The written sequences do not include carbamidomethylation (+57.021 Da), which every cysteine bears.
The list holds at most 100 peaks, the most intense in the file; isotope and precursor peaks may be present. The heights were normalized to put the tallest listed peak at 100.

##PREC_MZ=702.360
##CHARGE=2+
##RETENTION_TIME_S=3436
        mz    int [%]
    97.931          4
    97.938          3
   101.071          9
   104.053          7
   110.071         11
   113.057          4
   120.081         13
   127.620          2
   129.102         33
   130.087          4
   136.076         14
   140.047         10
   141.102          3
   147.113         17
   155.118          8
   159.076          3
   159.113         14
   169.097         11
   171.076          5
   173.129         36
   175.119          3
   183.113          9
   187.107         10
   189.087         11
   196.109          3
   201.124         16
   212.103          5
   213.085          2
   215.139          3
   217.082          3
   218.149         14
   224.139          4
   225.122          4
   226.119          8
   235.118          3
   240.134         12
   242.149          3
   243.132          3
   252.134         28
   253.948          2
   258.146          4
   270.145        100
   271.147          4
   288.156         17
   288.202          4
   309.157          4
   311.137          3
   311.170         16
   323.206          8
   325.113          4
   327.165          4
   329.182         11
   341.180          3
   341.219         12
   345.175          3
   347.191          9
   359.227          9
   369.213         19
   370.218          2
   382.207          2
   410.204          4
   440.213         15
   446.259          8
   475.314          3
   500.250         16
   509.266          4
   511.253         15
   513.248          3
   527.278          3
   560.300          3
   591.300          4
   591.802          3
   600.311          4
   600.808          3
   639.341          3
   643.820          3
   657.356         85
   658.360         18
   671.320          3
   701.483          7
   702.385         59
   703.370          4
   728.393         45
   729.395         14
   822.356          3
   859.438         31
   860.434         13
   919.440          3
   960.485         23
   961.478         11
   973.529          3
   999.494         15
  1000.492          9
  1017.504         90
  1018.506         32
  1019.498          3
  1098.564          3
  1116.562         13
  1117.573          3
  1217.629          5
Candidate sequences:
  VSTVGTMAPNVEAK: very strong
Cleavages seen: 12 of 13
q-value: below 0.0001
Source protein: Medium-chain acyl-CoA ligase ACSF2, mitochondrial (NEMVEDRAFT_v1g237955, A7RFX5)
Position in protein: 427-440
Species: Nematostella vectensis
Neutral mass: 1402.705 Da
Ion assignments:
M immonium	104.05
y1-H2O	129.10
y1-NH3	130.09
y1	147.11
internal-GT	159.08
a2	159.11
b2-H2O	169.10
internal-ST-H2O	171.08
b2	187.11
internal-ST	189.09
y2-NH3	201.12
internal-PN	212.10
y2	218.15
internal-TVG-H2O	240.13
internal-TVG	258.15
b3-H2O	270.15
b3-H2O 13C	271.15
b3	288.16
internal-PNV	311.17
y3-H2O	329.18
internal-STVG	345.18
y3	347.19
b4-H2O	369.21
b4-H2O 13C	370.22
internal-APNV	382.21
internal-PNVE	440.21
y4	446.26
y10-H2O²⁺	500.25
internal-PNVEA	511.25
b6-H2O	527.28
y5	560.30
y12-H2O²⁺	600.31
y12-H2O²⁺ 13C	600.81
y6-H2O	639.34
y13-H2O²⁺	643.82
y6	657.36
y6 13C	658.36
y7	728.39
y7 13C	729.40
y8	859.44
y8 13C	860.43
y9	960.49
y10-H2O	999.49
y10-H2O 13C	1000.49
y10	1017.50
y10 13C	1018.51
y11-H2O	1098.56
y11	1116.56
y11 13C	1117.57
y12	1217.63

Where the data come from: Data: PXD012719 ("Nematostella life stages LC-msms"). Organism(s): Nematostella vectensis. Proteins were cut into peptides with trypsin. These are HCD spectra acquired on Q Exactive.